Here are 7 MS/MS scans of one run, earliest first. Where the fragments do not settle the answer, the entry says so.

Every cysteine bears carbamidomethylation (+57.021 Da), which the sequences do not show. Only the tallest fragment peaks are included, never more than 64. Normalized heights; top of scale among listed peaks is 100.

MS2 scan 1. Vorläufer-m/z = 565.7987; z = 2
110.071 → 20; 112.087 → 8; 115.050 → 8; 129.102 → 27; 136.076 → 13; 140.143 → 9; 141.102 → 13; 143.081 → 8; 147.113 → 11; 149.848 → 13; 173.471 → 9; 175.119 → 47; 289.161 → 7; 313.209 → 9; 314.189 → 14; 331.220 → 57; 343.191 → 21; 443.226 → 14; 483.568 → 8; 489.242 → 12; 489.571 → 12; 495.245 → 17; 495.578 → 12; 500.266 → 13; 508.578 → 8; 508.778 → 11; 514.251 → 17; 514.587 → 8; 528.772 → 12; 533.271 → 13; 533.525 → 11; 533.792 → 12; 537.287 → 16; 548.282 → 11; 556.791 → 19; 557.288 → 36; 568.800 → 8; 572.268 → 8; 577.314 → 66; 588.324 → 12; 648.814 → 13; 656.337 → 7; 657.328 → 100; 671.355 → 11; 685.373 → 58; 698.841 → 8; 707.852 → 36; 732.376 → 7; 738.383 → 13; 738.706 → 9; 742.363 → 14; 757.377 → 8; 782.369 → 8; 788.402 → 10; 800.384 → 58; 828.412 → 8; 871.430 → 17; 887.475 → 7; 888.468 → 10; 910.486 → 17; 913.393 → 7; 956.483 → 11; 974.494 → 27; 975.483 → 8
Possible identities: {"K[GG]AEELDRR": 0.99}
Interpreted peaks: 800.384 = b(6), 331.220 = y(2), 175.119 = y(1), 557.288 = precursor-NH3 2+, 556.791 = precursor-H2O 2+, 871.430 = y(7)-NH3, 314.189 = y(2)-NH3, 443.226 = b(3), 956.483 = b(7), 671.355 = y(5)-NH3, 888.468 = y(7), 313.209 = y(2)-H2O, 572.268 = b(4), 112.087 = imm(R-NH3), 782.369 = b(6)-H2O

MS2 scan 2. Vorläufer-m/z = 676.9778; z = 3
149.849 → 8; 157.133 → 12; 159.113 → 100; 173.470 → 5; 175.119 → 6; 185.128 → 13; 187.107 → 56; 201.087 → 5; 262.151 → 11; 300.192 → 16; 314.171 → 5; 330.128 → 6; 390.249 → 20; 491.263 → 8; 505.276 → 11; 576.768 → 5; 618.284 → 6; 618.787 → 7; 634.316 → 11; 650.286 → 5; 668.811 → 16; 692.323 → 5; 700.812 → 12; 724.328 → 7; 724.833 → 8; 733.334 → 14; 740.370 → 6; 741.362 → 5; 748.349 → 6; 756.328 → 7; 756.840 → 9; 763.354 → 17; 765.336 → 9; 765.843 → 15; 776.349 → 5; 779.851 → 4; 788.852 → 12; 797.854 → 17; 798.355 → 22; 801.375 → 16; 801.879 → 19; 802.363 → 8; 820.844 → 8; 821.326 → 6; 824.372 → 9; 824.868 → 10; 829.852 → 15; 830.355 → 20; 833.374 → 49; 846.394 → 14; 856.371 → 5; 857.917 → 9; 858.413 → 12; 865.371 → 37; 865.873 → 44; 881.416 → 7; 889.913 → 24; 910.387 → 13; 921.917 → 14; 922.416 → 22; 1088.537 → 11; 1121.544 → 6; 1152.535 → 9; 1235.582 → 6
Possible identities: {"SVIAEETM[Oxidation]K[GG]M[Oxidation]EEDKSR": 0.99}
Interpreted peaks: 159.113 = a(2), 187.107 = b(2), 833.374 = y(13)-CH4SO 2+, 865.873 = y(13) 2+ isotope, 865.371 = y(13) 2+, 889.913 = y(14)-CH4SO 2+, 798.355 = y(12)-CH4SO 2+ isotope, 922.416 = y(14) 2+ isotope, 390.249 = y(3), 830.355 = y(12) 2+ isotope, 797.854 = y(12)-CH4SO 2+, 763.354 = y(6), 668.811 = y(10)-CH4SO 2+, 300.192 = b(3), 765.843 = y(11) 2+ isotope, 829.852 = y(12) 2+, 846.394 = y(7)-CH4SO, 921.917 = y(14) 2+, 733.334 = y(11)-CH4SO 2+, 185.128 = internal-IA, 910.387 = y(7), 157.133 = internal-IA-CO, 700.812 = y(10) 2+, 634.316 = y(5), 1088.537 = y(8)-CH4SO, 505.276 = y(4), 262.151 = y(2), 765.336 = y(11) 2+, 1152.535 = y(8), 820.844 = y(12)-H2O 2+, 618.787 = y(9)-CH4SO 2+ isotope, 756.328 = y(11)-H2O 2+, 330.128 = internal-AEE, 175.119 = y(1), 618.284 = y(9)-CH4SO 2+, 650.286 = y(9) 2+, 201.087 = internal-AE, 576.768 = y(8) 2+, 314.171 = internal-IAE, 856.371 = y(13)-H2O 2+

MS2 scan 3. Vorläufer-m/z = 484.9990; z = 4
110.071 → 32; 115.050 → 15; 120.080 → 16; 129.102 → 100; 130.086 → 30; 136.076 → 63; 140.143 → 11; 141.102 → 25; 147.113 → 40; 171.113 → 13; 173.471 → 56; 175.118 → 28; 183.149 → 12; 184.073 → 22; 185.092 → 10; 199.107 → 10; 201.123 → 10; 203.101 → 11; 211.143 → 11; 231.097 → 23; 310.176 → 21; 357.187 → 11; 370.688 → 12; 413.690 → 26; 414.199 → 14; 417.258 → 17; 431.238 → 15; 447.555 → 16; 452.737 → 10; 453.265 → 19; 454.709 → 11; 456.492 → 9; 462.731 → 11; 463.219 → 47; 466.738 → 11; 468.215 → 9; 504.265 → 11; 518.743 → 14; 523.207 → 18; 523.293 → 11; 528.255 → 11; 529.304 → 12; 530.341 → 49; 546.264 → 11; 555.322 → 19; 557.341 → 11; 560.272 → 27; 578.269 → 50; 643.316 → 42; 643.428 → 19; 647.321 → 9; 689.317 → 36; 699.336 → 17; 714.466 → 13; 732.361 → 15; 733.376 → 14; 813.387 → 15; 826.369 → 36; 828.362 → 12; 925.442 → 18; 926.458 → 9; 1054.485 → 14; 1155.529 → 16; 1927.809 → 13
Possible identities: {"KSPLNK[GG]TEVHESYYK": 0.80, "K[GG]SPLNKTEVHESYYK": 0.20}
Interpreted peaks, assuming the first: 129.102 = y(1)-H2O, 136.076 = imm(Y), 578.269 = y(9) 2+, 463.219 = y(7) 2+, 147.113 = y(1), 826.369 = y(6), 689.317 = y(5), 110.071 = imm(H), 130.086 = y(1)-NH3, 560.272 = y(4), 413.690 = y(6) 2+, 310.176 = y(2), 925.442 = y(7), 699.336 = y(10) 2+, 1155.529 = y(9), 518.743 = y(8)-H2O 2+, 1054.485 = y(8), 454.709 = y(7)-NH3 2+, 523.293 = b(5)-NH3, 199.107 = b(2)-NH3

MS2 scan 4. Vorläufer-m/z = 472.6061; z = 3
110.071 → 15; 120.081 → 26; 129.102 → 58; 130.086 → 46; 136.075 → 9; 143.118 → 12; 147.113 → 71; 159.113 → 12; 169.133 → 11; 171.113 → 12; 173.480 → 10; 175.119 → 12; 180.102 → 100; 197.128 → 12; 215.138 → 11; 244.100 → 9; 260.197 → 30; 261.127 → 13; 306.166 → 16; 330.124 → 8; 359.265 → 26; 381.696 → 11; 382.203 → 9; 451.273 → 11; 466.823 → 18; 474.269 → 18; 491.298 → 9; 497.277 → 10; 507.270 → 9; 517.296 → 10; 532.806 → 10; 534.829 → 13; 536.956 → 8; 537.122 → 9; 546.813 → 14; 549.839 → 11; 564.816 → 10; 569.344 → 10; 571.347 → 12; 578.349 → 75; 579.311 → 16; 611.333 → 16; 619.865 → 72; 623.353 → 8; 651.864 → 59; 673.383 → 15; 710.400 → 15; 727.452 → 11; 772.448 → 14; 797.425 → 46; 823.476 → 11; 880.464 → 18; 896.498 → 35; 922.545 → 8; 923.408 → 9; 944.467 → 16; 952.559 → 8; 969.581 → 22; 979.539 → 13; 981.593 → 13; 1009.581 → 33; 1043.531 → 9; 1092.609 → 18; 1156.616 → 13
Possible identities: {"IM[Oxidation]SVK[GG]RPDVLK": 0.99}
Interpreted peaks: 578.349 = y(9) 2+, 619.865 = y(10)-CH4SO 2+, 147.113 = y(1), 651.864 = y(10) 2+, 129.102 = y(1)-H2O, 130.086 = y(1)-NH3, 260.197 = y(2), 359.265 = y(3), 969.581 = y(7), 261.127 = b(2), 534.829 = y(8) 2+, 1156.616 = b(9), 571.347 = y(5), 197.128 = b(2)-CH4SO, 727.452 = y(6), 451.273 = precursor-CH4SO 3+, 569.344 = y(9)-H2O 2+, 952.559 = y(7)-NH3

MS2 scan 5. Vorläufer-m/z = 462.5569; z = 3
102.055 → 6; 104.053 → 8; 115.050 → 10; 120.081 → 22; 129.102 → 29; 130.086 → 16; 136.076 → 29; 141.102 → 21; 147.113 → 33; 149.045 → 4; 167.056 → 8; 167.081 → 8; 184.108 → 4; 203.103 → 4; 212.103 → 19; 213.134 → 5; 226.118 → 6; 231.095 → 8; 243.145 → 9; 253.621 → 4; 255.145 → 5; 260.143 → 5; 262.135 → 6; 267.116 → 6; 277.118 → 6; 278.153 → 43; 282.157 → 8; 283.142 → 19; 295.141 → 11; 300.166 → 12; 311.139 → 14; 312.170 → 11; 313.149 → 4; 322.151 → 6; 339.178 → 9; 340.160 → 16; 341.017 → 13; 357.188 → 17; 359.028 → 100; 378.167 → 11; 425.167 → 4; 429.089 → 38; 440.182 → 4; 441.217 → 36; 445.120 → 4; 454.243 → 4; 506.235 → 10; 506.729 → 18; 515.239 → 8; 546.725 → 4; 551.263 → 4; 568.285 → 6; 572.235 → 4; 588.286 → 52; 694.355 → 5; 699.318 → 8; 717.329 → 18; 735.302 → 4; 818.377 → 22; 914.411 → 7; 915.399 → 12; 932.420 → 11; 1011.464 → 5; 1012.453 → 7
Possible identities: {"K[GG]NPNTEFYMK": 0.99}
Interpreted peaks: 588.286 = y(4), 278.153 = y(2), 441.217 = y(3), 147.113 = y(1), 136.076 = imm(Y), 129.102 = y(1)-H2O, 818.377 = y(6), 120.081 = imm(F), 283.142 = internal-FY-CO, 212.103 = internal-NP, 506.729 = y(8)-NH3 2+, 717.329 = y(5), 357.188 = b(2), 130.086 = y(1)-NH3, 340.160 = b(2)-NH3, 311.139 = internal-FY, 915.399 = y(7)-NH3, 932.420 = y(7), 295.141 = internal-PNT-H2O, 378.167 = internal-TEF, 506.235 = y(8)-H2O 2+, 339.178 = b(2)-H2O, 104.053 = imm(M), 515.239 = y(8) 2+, 699.318 = y(5)-H2O, 1012.453 = y(8)-NH3, 914.411 = y(7)-H2O, 568.285 = b(4), 277.118 = internal-EF, 102.055 = imm(E), 260.143 = y(2)-H2O, 1011.464 = y(8)-H2O, 313.149 = internal-PNT, 440.182 = internal-EFY, 454.243 = b(3), 551.263 = b(4)-NH3, 184.108 = internal-NP-CO

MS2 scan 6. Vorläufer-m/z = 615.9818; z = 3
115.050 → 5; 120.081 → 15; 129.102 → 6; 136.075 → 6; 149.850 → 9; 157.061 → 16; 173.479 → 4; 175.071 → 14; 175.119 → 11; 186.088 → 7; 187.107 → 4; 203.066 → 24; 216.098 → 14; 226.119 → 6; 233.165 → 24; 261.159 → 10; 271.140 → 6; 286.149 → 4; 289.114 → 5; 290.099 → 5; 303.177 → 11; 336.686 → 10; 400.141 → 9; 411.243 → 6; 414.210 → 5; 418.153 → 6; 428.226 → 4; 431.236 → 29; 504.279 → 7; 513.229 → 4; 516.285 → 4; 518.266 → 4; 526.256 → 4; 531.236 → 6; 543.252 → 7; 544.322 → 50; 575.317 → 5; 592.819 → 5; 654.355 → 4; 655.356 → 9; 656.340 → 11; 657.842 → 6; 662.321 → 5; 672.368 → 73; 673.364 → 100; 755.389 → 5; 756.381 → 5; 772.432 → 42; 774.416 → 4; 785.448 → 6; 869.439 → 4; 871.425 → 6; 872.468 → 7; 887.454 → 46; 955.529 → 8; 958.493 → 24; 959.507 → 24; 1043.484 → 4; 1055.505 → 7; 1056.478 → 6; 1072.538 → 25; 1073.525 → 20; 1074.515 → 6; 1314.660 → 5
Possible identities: {"FIEGASGPQSSIPAK[GG]DK": 0.98}
Interpreted peaks: 672.368 = y(5), 233.165 = a(2), 959.507 = y(8), 120.081 = imm(F), 216.098 = internal-GAS, 656.340 = y(12)-NH3 2+, 336.686 = y(5) 2+, 261.159 = b(2), 504.279 = y(3), 872.468 = y(7), 129.102 = y(1)-H2O, 785.448 = y(6), 575.317 = y(4), 662.321 = b(7), 592.819 = y(10) 2+, 518.266 = b(5), 1043.484 = b(11)-H2O, 428.226 = y(7)-NH3 2+, 654.355 = y(5)-H2O

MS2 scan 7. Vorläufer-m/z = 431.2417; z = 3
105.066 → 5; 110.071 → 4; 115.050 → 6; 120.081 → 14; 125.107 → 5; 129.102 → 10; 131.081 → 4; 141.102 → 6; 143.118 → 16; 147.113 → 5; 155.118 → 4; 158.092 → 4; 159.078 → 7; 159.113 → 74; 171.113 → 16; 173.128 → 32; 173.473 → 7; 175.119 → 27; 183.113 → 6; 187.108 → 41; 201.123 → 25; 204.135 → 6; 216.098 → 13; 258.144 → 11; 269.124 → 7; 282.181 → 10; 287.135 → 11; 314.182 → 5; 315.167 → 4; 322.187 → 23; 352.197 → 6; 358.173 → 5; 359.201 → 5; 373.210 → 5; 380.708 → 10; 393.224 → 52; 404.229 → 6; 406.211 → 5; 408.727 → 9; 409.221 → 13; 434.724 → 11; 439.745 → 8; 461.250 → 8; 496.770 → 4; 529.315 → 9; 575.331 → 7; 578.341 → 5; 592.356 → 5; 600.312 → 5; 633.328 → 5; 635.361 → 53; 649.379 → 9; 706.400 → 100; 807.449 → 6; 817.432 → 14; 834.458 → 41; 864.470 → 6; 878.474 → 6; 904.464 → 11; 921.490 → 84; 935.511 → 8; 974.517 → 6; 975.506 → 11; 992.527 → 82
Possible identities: {"LSVASQAK[GG]AFR": 0.99}
Interpreted peaks: 706.400 = y(5), 921.490 = y(7), 992.527 = y(8), 159.113 = internal-SV-CO, 635.361 = y(4), 393.224 = y(3), 187.108 = internal-SV, 834.458 = y(6), 173.128 = a(2), 175.119 = y(1), 201.123 = b(2), 322.187 = y(2), 171.113 = internal-VA, 143.118 = internal-VA-CO, 817.432 = y(6)-NH3, 120.081 = imm(F), 409.221 = y(6)-NH3 2+, 216.098 = internal-SQ, 975.506 = y(8)-NH3, 258.144 = internal-SVA, 904.464 = y(7)-NH3, 287.135 = internal-ASQ, 282.181 = b(3)-H2O, 461.250 = y(7) 2+, 159.078 = internal-AS, 269.124 = internal-ASQ-H2O, 974.517 = y(8)-H2O, 183.113 = b(2)-H2O, 358.173 = internal-ASQA, 314.182 = internal-AK[GG], 158.092 = y(1)-NH3, 496.770 = y(8) 2+, 131.081 = internal-AS-CO

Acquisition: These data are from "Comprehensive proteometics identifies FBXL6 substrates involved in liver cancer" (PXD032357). Species: Mus musculus. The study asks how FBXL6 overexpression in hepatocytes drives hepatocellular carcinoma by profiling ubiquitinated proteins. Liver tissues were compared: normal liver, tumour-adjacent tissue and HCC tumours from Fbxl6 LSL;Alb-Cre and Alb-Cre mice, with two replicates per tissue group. Sample details: material: liver tissue; health: hepatocellular carcinoma. The protease used was trypsin. Run on Orbitrap Fusion, fragmented with HCD.